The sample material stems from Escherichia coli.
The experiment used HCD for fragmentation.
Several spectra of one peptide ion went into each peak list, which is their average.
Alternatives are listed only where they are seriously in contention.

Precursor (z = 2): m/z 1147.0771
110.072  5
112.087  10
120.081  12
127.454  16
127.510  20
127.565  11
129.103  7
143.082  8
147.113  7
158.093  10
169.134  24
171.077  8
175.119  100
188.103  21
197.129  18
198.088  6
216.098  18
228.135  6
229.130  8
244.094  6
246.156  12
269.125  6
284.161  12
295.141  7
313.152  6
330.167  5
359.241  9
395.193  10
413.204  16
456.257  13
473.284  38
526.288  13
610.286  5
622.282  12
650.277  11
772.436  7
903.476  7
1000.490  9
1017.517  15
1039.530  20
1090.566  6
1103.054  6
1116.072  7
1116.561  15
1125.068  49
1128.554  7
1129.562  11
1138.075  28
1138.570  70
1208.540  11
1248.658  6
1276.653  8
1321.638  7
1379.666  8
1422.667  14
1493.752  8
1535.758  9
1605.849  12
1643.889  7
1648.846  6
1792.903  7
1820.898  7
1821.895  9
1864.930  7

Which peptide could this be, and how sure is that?
- NTPVSELITLGENMGLENLAR plus a sodium ion in place of a proton (+21.982 Da), site not determined, probability 0.99

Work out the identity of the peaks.
175.12 is y1 | 246.16 is y2 | 359.24 is y3 | 473.28 is y4 | 772.44 is y7 | 903.48 is y8 | 1017.52 is y9 | 1643.89 is y15 | 1039.53 is y19^2 | 216.10 is b2 | 313.15 is b3 | 650.28 is b6 | 1276.65 is b12 | 158.09 is y1-17 | 229.13 is y2-17 | 456.26 is y4-17 | 1000.49 is y9-17 | 1128.55 is y10-18 | 1864.93 is y17-17 | 198.09 is b2-18 | 295.14 is b3-18 | 395.19 is b4-17 | 188.10 is a2 | 622.28 is a6 | 1248.66 is a12 | 1138.08 is p-18^2 | 1138.57 is p-17^2 | 169.13 is PV-28 internal | 197.13 is PV internal | 228.14 is NL internal | 244.09 is EN internal | 284.16 is PVS internal | 112.09 is R-17 immonium

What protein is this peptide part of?
Transcription termination factor Rho (rho, P0AG30), residues 8 to 28.

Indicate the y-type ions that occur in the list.
y1, y2, y3, y4, y7, y8, y9, y15 and y19.